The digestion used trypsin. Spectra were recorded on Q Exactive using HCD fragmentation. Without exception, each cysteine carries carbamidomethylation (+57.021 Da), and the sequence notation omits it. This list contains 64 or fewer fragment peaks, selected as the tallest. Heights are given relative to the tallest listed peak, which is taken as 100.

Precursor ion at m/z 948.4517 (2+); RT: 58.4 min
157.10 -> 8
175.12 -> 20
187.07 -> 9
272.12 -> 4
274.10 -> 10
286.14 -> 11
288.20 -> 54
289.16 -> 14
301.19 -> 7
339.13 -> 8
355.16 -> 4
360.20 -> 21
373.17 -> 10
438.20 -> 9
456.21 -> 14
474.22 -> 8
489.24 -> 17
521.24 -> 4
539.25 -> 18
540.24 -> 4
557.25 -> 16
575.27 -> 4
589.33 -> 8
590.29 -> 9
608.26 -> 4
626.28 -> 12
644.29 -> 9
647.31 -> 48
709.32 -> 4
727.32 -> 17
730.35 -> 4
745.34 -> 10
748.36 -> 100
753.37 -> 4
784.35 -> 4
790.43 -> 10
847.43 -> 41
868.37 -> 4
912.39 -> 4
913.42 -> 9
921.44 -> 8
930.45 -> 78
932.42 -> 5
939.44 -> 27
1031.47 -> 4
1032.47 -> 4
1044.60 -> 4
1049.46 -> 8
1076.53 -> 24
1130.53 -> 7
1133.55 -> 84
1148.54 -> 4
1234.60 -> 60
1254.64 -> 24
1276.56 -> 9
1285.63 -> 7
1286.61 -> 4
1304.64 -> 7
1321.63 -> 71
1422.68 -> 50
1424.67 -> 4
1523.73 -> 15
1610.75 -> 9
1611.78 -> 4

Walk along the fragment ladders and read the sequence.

Precursor at m/z 948.4517 and 2+, hence neutral mass 1894.889 Da.

y ions read from the C-terminal end; the starting point is water plus a proton (19.018):
y1 175.12: +156.10 = R
y2 289.16: +114.04 = N
y3 360.20: +71.04 = A
y4 489.24: +129.04 = a mass that would fit E
y5 590.29: +101.05 = T
y6 647.31: +57.02 = G
y7 748.36: +101.05 = T
y8 847.43: +99.07 = V
y10 1076.53: +229.10 = a gap that could be Q + T
y11 1133.55: +57.02 = G
y12 1234.60: +101.05 = T
y13 1321.63: +87.03 = S
y14 1422.68: +101.05 = T
y15 1523.73: +101.05 = T
y16 1610.75: +87.02 = S
Step from the final y ion to the whole peptide (MH+): 285.15 = a gap that could be E + R, or V + W

With a proton (1.007) as the starting point, the b ladder from the N-terminus reads:
b 157.10: +156.09 = a gap that could be R, or G + V
b 286.14: +129.04 = E
b 373.17: +87.03 = S
b 474.22: +101.05 = T
b 575.27: +101.05 = T
b 1049.46: +474.19 = a gap of unknown composition
b 1148.54: +99.08 = V

Combined: {156.09}ESTTSTG{229.10}VTGT{129.04}ANR. These steps give only the mass of each gap.

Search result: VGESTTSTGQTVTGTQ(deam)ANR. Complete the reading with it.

The gap of 156.09 is VG, calculated 156.090.
The gap of 229.10 is QT, calculated 229.106.
The gap of 129.04 is Q(deam), calculated 129.043.
Its calculated mass is 1894.887 Da, and the precursor gives 1894.889.

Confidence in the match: near certain
Ion assignments:
ion	m/z
y7	748.36
y11	1133.55
y13	1321.63
y12	1234.60
y14	1422.68
y6	647.31
y8	847.43
parent-H2O^2	939.44
y10	1076.53
y3	360.20
y1	175.12
y4	489.24
b6-H2O	557.25
y15	1523.73
b5-H2O	456.21
y2	289.16
b3	286.14
b4	373.17
b8-H2O	745.34
internal GES	274.10
b7-H2O	644.29
y5	590.29
internal GE	187.07
y16	1610.75
b11	1049.46
b2	157.10
b5	474.22
b12-H2O	1130.53
b12	1148.54
b11-H2O M+1	1032.47
b11-H2O	1031.47
y7-H2O	730.35
b4-H2O	355.16
b6	575.27